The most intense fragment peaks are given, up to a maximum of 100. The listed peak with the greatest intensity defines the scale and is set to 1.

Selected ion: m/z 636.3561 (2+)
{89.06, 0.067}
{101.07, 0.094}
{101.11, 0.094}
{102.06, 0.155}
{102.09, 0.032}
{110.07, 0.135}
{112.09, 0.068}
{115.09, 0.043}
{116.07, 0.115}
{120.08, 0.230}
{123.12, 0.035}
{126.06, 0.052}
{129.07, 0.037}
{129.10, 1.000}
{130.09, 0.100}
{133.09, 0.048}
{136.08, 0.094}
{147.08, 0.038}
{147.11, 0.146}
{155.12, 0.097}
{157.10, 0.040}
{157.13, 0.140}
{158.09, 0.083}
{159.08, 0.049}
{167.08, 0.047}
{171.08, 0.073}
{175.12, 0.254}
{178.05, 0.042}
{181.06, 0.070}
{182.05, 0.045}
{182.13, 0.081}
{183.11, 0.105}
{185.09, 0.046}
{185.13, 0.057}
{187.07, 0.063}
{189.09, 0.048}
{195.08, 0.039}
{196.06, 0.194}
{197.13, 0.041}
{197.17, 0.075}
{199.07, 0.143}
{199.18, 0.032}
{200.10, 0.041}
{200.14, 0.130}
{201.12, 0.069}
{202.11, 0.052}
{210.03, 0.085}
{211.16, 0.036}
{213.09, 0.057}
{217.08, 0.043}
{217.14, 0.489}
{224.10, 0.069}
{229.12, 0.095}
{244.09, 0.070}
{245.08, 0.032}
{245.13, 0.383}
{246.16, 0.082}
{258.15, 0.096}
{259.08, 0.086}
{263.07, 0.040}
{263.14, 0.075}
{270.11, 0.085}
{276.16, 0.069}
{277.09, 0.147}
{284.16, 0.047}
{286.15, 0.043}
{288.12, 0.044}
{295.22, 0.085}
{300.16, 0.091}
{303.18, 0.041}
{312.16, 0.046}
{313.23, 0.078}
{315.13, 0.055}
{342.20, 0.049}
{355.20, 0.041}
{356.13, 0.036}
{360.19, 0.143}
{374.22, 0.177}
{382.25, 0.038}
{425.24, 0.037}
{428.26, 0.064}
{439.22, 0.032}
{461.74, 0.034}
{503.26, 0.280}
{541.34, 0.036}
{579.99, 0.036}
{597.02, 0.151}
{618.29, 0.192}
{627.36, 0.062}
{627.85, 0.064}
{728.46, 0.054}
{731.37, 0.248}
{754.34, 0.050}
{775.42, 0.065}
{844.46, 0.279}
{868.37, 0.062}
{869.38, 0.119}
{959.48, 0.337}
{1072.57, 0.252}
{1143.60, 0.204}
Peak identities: [(101.11, "a1"), (102.06, "imm. E"), (112.09, "imm. R-NH3"), (158.09, "y1-NH3"), (175.12, "y1"), (182.13, "b2-H2O"), (183.11, "b2-NH3"), (200.10, "internal AGA"), (200.14, "b2"), (246.16, "y2"), (286.15, "y3-NH3"), (295.22, "b3-H2O"), (300.16, "internal AID"), (303.18, "y3"), (313.23, "b3"), (342.20, "internal IDL"), (374.22, "y4"), (503.26, "y5"), (541.34, "b5"), (618.29, "y6"), (731.37, "y7"), (844.46, "y8"), (959.48, "y9"), (1072.57, "y10"), (1143.60, "y11")]
Proposed sequence: KAIDLIDEAGAR - firm, 99%
Calculated mass: 1270.6881 Da
Mass error: +7.5 ppm
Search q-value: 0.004
Source protein: ATP-dependent Clp protease ATP-binding subunit ClpC1 (clpC1, A0R574)
Location: 398-409
Organism: Mycolicibacterium smegmatis
Peptide ends: one end was not made by the enzyme
Residues the ladder does not order: none

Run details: Sample organism: Mycolicibacterium smegmatis MC2 155. Conditions of this sample: strain: MC2155; treatment: anti-FLAG co-immunoprecipitation. Proteins were digested with trypsin. The mass spectrometer used for acquisition was Q Exactive.